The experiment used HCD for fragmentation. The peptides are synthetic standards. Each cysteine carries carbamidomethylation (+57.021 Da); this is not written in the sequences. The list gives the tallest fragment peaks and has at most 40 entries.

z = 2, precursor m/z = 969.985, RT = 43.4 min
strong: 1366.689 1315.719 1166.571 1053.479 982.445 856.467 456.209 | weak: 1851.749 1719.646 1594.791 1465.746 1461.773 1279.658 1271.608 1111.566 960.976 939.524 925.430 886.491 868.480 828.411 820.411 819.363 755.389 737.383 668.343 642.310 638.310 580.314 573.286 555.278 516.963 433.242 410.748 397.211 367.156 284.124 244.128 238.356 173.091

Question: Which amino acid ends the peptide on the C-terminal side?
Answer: Lysine, i.e. K.

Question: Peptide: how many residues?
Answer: It has 19 residues.

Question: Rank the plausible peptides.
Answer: {"TAATEVSLLAGSEEFNATK": 0.99}

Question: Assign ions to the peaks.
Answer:
b2 173.09
b3 244.13
y4 433.24
b5-H2O 456.21
b6-H2O 555.28
b6 573.29
y5 580.31
b7-H2O 642.31
b8-H2O 755.39
b9-H2O 868.48
b9 886.49
y8 925.43
b10-H2O 939.52
prec-H2O++ 960.98
y9 982.45
y10 1053.48
y11 1166.57
y12 1279.66
y13 1366.69
y14 1465.75
y15 1594.79

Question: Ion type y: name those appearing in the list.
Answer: y4, y5, y8, y9, y10, y11, y12, y13, y14 and y15.